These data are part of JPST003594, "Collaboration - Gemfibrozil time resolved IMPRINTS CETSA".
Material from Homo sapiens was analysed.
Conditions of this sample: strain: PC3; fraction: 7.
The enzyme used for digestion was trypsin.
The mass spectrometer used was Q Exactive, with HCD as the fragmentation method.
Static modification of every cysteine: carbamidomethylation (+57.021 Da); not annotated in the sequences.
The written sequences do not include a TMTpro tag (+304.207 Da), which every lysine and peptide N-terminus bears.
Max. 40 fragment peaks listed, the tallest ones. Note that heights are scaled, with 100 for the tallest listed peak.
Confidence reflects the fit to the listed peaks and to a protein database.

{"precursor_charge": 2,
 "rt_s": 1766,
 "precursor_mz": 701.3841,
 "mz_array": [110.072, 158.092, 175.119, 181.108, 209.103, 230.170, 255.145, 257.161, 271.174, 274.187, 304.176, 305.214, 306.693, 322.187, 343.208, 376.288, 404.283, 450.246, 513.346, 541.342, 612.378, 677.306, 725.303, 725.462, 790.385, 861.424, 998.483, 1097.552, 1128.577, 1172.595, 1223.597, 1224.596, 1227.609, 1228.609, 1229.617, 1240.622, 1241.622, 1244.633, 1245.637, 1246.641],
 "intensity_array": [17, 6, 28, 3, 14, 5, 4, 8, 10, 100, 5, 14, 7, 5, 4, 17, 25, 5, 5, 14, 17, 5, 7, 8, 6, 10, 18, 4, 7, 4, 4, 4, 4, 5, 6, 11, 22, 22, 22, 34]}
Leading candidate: VHAIQCDVR, probability 0.99
Modified residues: only the fixed ones | Molecular formula: C53[13C]7H101N17[15N]2O17S | Monoisotopic mass: 1400.7519 Da | Precursor error: +1.2 ppm | Explained intensity: 64% | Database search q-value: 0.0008 | Source protein: 2,4-dienoyl-CoA reductase [(3E)-enoyl-CoA-producing], mitochondrial (DECR1, Q16698) | Position in protein: 111-119 | Species: Homo sapiens | Observed mass: 1400.754 Da | Residues whose order the peaks leave open: Q5-D7
Matched peaks: 110.072 (immonium H), 158.092 (y1-17), 175.119 (y1), 181.108 (int HA-28), 209.103 (int HA), 257.161 (y2-17), 274.187 (y2), 305.214 (cleaved tag), 322.187 (int HAI), 376.288 (a1), 404.283 (b1), 450.246 (int HAIQ), 513.346 (a2), 541.342 (b2), 612.378 (b3), 677.306 (y5), 725.462 (b4), 790.385 (y6), 861.424 (y7), 998.483 (y8), 1128.577 (b7)